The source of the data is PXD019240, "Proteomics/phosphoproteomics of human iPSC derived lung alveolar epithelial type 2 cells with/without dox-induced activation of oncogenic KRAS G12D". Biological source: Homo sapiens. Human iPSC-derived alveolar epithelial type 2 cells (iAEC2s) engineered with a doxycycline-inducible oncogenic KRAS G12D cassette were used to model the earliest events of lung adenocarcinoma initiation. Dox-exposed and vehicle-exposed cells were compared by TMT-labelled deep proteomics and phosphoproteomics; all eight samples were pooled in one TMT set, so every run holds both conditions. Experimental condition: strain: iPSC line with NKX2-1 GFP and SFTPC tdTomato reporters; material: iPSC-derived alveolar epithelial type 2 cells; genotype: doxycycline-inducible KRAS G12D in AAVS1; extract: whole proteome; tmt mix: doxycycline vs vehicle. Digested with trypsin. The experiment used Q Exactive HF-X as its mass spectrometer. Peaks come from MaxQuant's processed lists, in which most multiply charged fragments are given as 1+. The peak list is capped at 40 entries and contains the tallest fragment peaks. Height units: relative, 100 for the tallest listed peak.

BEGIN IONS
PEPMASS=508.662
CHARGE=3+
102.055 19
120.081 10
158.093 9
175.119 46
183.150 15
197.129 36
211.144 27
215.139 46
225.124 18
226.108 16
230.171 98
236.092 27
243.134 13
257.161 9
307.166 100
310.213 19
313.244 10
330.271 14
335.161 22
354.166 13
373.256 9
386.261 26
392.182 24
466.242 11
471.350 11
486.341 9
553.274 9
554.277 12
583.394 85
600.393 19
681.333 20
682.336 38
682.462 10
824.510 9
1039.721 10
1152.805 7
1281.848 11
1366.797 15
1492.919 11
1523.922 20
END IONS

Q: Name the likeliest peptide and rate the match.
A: {"ELELK[TMT6plex]VPLVVR": 0.99}

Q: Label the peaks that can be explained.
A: 175.119 y1, 373.256 y3, 486.341 y4, 583.394 y5, 682.462 y6, 1039.721 y7, 1152.805 y8, 1281.848 y9, 243.134 b2, 158.093 y1-NH3, 257.161 y2-NH3, 225.124 b2-H2O, 354.166 b3-H2O, 824.510 b5-H2O, 102.055 a1, 215.139 a2, 310.213 int(VPL), 600.393 int(ELK[TMT6plex]), 230.171 cleaved tag

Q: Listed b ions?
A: b2.

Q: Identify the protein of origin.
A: Succinate--CoA ligase [GDP-forming] subunit beta, mitochondrial (SUCLG2, Q96I99), residues 382 to 392.